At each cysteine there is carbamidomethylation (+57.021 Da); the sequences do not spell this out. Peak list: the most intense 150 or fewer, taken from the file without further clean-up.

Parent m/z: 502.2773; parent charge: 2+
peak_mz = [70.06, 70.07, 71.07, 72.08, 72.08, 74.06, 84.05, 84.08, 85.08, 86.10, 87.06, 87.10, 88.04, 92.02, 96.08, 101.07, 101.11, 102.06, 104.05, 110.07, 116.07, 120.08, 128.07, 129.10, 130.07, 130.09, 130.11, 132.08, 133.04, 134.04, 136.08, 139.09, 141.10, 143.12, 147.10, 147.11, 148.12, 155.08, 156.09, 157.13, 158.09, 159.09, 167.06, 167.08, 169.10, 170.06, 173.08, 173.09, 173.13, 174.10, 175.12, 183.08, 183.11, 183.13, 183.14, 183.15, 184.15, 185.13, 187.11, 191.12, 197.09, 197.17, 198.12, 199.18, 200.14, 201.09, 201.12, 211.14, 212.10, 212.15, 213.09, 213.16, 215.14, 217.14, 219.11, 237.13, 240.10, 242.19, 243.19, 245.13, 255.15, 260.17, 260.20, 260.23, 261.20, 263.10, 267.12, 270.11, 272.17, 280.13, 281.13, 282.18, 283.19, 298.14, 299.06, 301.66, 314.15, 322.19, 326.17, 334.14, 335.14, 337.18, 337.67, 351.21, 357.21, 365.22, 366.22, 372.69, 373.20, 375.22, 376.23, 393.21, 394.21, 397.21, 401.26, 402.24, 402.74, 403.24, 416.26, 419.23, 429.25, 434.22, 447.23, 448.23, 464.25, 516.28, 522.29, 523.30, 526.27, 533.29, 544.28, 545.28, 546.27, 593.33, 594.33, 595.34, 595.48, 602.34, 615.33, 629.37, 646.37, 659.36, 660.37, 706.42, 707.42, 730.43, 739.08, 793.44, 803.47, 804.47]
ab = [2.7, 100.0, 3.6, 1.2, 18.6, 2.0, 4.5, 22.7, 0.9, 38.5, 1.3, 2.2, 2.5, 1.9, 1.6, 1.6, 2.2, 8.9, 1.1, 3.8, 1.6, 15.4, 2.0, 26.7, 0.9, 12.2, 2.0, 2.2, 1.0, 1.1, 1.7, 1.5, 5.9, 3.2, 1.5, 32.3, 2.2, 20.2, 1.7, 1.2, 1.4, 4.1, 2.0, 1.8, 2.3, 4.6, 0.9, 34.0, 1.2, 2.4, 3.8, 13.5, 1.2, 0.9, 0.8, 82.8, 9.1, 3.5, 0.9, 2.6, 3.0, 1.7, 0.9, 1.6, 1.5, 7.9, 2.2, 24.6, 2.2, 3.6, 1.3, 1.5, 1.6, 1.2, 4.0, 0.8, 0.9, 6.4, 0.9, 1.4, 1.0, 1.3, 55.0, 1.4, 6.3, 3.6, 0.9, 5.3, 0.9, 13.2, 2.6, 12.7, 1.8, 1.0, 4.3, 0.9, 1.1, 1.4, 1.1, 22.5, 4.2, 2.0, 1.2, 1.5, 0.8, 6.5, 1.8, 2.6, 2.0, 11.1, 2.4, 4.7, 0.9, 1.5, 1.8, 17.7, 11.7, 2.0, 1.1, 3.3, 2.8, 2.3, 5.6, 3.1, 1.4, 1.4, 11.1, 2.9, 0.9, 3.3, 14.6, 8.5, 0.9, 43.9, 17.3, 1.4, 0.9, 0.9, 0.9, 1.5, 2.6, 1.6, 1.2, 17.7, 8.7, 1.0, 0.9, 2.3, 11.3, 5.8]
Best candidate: EAPIAFDLK 0.99
PTMs: none; Chemical formula: C47H74N10O14; Monoisotopic mass: 1002.5386 Da; Share of listed intensity explained: 81%; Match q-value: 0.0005; Neutral mass: 1002.540 Da
Matched peaks: 70.07 = imm(P); 71.07 = imm(P) 13C; 84.05 = imm(E-H2O); 84.08 = imm(K-NH3); 85.08 = imm(K-NH3) 13C; 86.10 = imm(L/I); 87.10 = imm(L/I) 13C; 88.04 = imm(D); 101.11 = imm(K); 102.06 = a1; 120.08 = imm(F); 129.10 = y1-H2O; 130.09 = y1-NH3; 130.11 = y1-H2O 13C; 141.10 = internal AP-CO; 147.11 = y1; 148.12 = y1 13C; 157.13 = internal IA-CO; 169.10 = internal AP; 173.09 = a2; 174.10 = a2 13C; 183.08 = b2-H2O; 183.15 = internal PI-CO; 184.15 = internal PI-CO 13C; 185.13 = internal IA; 191.12 = internal AF-CO; 201.09 = b2; 211.14 = internal PI; 212.15 = internal PI 13C; 219.11 = internal AF; 242.19 = y2-H2O; 243.19 = y2-H2O 13C; 260.20 = y2; 261.20 = y2 13C; 263.10 = internal FD; 280.13 = b3-H2O; 281.13 = b3-H2O 13C; 282.18 = internal API; 283.19 = internal API 13C; 298.14 = b3; 334.14 = internal AFD; 335.14 = internal AFD 13C; 357.21 = y3-H2O; 375.22 = y3; 376.23 = y3 13C; 393.21 = b4-H2O; 402.24 = y7²⁺; 402.74 = y7²⁺ 13C; 403.24 = y7²⁺ 13C2; 429.25 = y8-NH3²⁺; 447.23 = internal IAFD; 448.23 = internal IAFD 13C; 464.25 = b5-H2O; 522.29 = y4; 523.30 = y4 13C; 544.28 = internal PIAFD; 545.28 = internal PIAFD 13C; 593.33 = y5; 594.33 = y5 13C; 595.34 = y5 13C2; 706.42 = y6; 707.42 = y6 13C; 803.47 = y7; 804.47 = y7 13C

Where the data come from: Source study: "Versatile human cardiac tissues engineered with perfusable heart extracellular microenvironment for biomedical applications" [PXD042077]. The sample was prepared from Sus scrofa domesticus. Decellularized porcine heart extracellular matrix (HEM) hydrogel, used as a scaffold for engineered human cardiac tissues, was profiled by bottom-up proteomics. The design tests reproducibility across production batches from one donor (A#1–A#3) and across different donor hearts (A, B, C). Porcine hearts decellularized and processed to ECM hydrogel; bottom-up proteomics digestion; LC-MS/MS on Q Exactive HF. Sample conditions: material: decellularized heart extracellular matrix hydrogel. Digest: trypsin. Data were collected with HCD fragmentation on Q Exactive HF.